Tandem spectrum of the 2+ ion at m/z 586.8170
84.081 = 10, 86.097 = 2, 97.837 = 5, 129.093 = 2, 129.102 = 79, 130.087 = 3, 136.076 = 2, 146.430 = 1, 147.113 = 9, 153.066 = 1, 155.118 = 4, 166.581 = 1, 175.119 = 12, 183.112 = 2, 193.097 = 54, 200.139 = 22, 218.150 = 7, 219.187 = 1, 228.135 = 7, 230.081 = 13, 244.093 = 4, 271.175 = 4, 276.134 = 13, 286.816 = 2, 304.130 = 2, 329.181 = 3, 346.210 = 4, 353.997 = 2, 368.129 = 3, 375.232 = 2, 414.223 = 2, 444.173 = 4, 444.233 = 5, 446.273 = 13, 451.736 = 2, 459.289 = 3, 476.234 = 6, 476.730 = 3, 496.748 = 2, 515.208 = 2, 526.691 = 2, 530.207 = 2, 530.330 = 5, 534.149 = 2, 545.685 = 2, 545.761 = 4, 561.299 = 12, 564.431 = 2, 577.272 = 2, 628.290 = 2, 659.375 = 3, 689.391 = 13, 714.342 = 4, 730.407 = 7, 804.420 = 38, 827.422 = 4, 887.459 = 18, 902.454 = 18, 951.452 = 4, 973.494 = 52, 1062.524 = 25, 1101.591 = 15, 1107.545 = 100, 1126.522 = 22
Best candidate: AKAD(cam)AEALQAK (good, 90%)
PTMs: carbamidomethylation on D4
Chemical formula: C49H85N15O18
Share of listed intensity explained: 39%
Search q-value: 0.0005
Protein: Protein involved in gliding motility SprD (SAMN05444388_108159, A0A1M5RII7)
Protein's organism: Flavobacterium johnsoniae
Measured neutral mass: 1171.619 Da
Assignments:
84.08,K-17 immonium
86.10,L/I immonium
129.10,y1-18
130.09,y1-17
147.11,y1
183.11,b2-17
200.14,b2
218.15,y2
271.18,b3
329.18,y3-17
346.21,y3
414.22,b8^2+
444.17,AD(cam)AE internal
451.74,y8^2+
459.29,y4
530.33,y5
659.38,y6
714.34,b7
730.41,y7
827.42,b8
902.45,y8
973.49,y9
1101.59,y10

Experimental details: The sample was prepared from Flavobacterium johnsoniae. Recorded for this sample: strain: CJ1827 (streptomycin-resistant derivative of ATCC 17061); material: cell lysate; medium: Casitone Yeast Extract (CYE); extract: anti-GFP co-immunoprecipitation after DSSO cross-linking. Digestion of the proteins employed trypsin. Which instrument? Q Exactive Plus. Processing: isotope clusters collapsed and converted to charge 1; other peaks left as measured.